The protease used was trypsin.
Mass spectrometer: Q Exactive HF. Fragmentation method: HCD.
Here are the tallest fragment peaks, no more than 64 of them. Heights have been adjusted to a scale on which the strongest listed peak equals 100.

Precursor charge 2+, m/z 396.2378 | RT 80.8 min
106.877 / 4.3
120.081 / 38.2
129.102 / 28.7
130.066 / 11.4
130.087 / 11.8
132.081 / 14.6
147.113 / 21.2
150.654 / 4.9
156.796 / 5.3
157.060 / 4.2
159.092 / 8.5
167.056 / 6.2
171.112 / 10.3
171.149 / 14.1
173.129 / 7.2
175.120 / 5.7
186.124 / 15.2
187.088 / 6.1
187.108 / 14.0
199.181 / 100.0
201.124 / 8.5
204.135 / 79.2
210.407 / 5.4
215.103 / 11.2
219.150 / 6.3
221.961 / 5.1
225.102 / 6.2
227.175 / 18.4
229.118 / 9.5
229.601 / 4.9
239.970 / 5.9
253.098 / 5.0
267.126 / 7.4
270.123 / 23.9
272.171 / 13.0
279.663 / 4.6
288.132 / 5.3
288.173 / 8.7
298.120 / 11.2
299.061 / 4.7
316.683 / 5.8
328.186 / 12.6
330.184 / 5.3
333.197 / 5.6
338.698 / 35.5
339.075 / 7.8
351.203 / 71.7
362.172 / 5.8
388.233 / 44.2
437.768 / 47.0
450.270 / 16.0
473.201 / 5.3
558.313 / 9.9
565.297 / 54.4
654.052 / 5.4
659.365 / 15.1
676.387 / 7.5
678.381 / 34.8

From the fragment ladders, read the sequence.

Charge 2+ and m/z 396.2378 put the neutral mass of the precursor at 790.461 Da.

y series (read from the C-terminus; start 19.018, water plus a proton):
y1 147.113: +128.095 = K
y2 204.135: +57.022 = G
y3 351.203: +147.068 = F
y4 450.270: +99.067 = V
y5 565.297: +115.027 = D
y6 678.381: +113.084 = L/I
From the final y ion to the full peptide (MH+): 113.09 = L/I

The assignment is LLDVFGK, and calculation gives its mass as 790.459 Da. Note that the steps do not separate L from I.

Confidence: firm, 99%
Peak labels:
immonium F 120.081
y1-H2O+ 129.102
y1-NH3+ 130.087
y1+ 147.113
y2-H2O+ 186.124
y2-NH3+ 187.108
a2+ 199.181
int LD-CO 201.124
y2+ 204.135
int DV 215.103
b2+ 227.175
int LD 229.118
int LDV 328.186
y3+ 351.203
int DVF 362.172
y4+ 450.270
y5+ 565.297
y6+ 678.381